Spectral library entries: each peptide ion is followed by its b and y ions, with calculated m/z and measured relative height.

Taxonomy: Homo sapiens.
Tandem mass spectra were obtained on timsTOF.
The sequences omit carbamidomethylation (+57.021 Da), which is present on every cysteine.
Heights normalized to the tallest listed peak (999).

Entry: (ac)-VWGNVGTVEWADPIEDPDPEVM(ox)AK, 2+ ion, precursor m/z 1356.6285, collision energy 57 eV
365.185:701 y3
690.349:790 y6
805.376:879 y7
902.429:805 y8
984.479:298 b9
1146.498:999 y10
1356.622:850 b12
1356.635:731 y12

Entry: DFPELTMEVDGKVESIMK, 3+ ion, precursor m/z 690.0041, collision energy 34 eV
360.155:999 b3
503.766:999 y9²⁺
607.312:597 y5
733.865:621 y13²⁺
790.407:999 y14²⁺
834.475:122 y7
854.928:926 y15²⁺
891.497:621 y8
903.455:840 y16²⁺
1006.524:585 y9
1105.592:426 y10
1234.635:463 y11

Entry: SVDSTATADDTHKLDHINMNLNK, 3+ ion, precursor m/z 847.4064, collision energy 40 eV
302.135:628 b3
733.366:307 y6
738.891:512 y12²⁺
846.928:429 y14²⁺
847.884:999 b16²⁺
848.363:570 b9
1026.002:282 y18²⁺
1076.526:480 y19²⁺
1140.532:384 b21²⁺
1177.556:391 y21²⁺
1339.715:596 y11
1577.822:58 y13

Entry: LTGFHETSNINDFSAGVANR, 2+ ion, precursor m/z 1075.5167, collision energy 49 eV
289.162:999 y2
360.199:625 y3
516.289:392 y5
556.288:439 b5
587.326:420 y6
674.358:924 y7
685.330:177 b6
786.378:476 b7
821.426:84 y8
936.453:448 y9
1050.496:644 y10
1163.580:541 y11
1277.623:355 y12

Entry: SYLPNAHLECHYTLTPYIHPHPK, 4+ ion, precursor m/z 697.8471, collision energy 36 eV
244.166:892 y2
251.103:640 b2
364.187:747 b3
381.224:611 y3
478.277:543 y4
494.772:941 y8²⁺
545.296:630 y9²⁺
615.336:504 y5
728.420:437 y6
783.378:475 b7
850.398:844 b14²⁺
891.484:417 y7
988.536:456 y8
1072.031:466 y17²⁺
1089.584:999 y9

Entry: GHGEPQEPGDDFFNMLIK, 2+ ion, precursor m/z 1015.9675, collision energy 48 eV
381.152:947 b4
504.321:999 y4
606.263:468 b6
618.364:541 y5
735.306:822 b7
765.433:749 y6
912.501:905 y7
1004.407:312 b10
1650.783:427 y14

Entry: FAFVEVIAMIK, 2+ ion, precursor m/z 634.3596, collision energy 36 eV
391.237:999 y3
462.274:688 y4
465.250:700 b4
674.427:376 y6
803.470:908 y7
902.538:143 y8
1049.606:272 y9
1120.643:726 y10

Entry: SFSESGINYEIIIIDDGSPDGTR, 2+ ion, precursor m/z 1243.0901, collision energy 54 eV
333.188:690 y3
545.268:398 y5
595.236:362 b6
632.300:451 y6
708.320:115 b7
804.348:115 y8
822.363:513 b8
919.375:300 y9
985.426:999 b9
1032.459:292 y10
1114.469:513 b10
1145.543:106 y11
1258.627:477 y12
1566.805:177 b14

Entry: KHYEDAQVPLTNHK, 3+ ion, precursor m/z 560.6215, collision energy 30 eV
266.161:129 b2
284.172:215 y2
337.151:388 b5²⁺
355.203:926 y6²⁺
398.215:405 y3
429.224:271 b3
436.698:530 b7²⁺
499.262:370 y4
612.346:237 y5
673.294:289 b5
709.399:999 y6
744.331:116 b6
808.468:47 y7
872.390:418 b7
971.458:336 b8

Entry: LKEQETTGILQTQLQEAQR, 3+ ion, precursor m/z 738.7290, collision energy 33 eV
316.162:859 y5²⁺
372.704:859 y6²⁺
374.215:699 y3
487.257:999 y8²⁺
628.330:410 b5
631.316:619 y5
671.864:749 b12²⁺
744.400:789 y6
792.436:759 b14²⁺
830.425:659 b7
872.458:619 y7
887.447:200 b8
973.506:110 y8
1000.531:480 b9
1101.565:539 y9
1113.615:529 b10
1241.674:719 b11
1470.780:559 b13

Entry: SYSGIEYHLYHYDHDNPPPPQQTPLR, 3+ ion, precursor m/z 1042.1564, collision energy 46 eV
288.203:435 y2
508.240:410 b5
565.819:999 y10²⁺
806.397:802 y14²⁺
839.473:401 y7
956.458:658 y16²⁺
997.919:717 b16²⁺
1046.445:640 b17²⁺
1094.532:487 y18²⁺
1130.632:802 y10
1244.675:580 y11
1359.702:239 y12

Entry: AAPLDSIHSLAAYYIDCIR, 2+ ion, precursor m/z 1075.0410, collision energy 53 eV
240.134:565 b3
448.234:272 y3
468.245:454 b5
555.277:626 b6
668.361:343 b7
676.345:999 y5
805.420:616 b8
839.408:121 y6
892.452:726 b9
1002.471:888 y7
1005.536:726 b10
1073.508:585 y8
1076.573:605 b11
1144.546:353 y9
1147.611:848 b12
1257.630:444 y10
1344.662:565 y11
1481.721:202 y12
1594.805:555 y13

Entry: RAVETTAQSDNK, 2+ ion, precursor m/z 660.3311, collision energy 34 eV
261.156:322 y2
376.183:527 y3
456.257:828 b4
463.215:349 y4
557.304:383 b5
591.273:547 y5
658.352:848 b6
662.310:630 y6
729.389:438 b7
857.448:520 b8
944.480:233 b9
1059.506:390 b10
1173.549:999 b11